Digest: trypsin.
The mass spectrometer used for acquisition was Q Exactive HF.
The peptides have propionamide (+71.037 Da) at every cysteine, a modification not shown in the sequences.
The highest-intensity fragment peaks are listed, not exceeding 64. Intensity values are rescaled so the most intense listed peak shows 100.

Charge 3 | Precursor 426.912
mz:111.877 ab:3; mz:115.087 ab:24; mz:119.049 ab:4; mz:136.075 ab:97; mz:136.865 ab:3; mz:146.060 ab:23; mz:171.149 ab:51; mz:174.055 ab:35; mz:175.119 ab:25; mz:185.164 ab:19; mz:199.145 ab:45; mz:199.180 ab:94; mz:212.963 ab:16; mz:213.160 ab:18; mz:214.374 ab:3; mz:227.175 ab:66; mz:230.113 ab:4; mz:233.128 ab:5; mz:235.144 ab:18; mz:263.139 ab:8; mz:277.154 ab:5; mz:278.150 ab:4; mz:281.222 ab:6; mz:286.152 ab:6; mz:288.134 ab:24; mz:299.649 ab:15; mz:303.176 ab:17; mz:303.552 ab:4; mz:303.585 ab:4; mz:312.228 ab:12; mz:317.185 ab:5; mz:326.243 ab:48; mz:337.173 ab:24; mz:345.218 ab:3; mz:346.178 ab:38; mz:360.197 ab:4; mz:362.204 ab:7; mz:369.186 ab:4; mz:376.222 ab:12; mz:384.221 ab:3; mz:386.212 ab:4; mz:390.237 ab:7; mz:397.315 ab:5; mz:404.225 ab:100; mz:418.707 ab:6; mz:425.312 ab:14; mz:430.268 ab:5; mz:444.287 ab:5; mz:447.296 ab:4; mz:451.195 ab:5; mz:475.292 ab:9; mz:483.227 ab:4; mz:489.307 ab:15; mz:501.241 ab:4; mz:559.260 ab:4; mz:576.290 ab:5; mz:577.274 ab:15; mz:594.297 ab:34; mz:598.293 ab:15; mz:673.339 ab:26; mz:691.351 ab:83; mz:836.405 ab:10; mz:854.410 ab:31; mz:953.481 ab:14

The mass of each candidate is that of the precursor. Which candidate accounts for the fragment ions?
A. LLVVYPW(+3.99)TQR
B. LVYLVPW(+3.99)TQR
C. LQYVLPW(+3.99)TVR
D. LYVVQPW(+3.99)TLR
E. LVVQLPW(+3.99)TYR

Answer: A

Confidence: fairly confident
Fragment assignments:
Imm-Y 136.075
internal VV-CO 171.149
y1 175.119
internal LV-CO 185.164
internal VV 199.145
a2 199.180
internal LV 213.160
b2 227.175
internal TQ 230.113
internal VY-CO 235.144
internal VY 263.139
y2-NH3 286.152
internal PW(+3.99) 288.134
y2 303.176
internal LVV 312.228
b3 326.243
y5-H2O(2+) 337.173
y5(2+) 346.178
internal VVY 362.204
y3-H2O 386.212
a4 397.315
y3 404.225
y6-H2O(2+) 418.707
b4 425.312
internal YPW(+3.99) 451.195
internal LVVY 475.292
y4-H2O 576.290
y4-NH3 577.274
y4 594.297
y5-H2O 673.339
y5 691.351
y6-H2O 836.405
y6 854.410
y7 953.481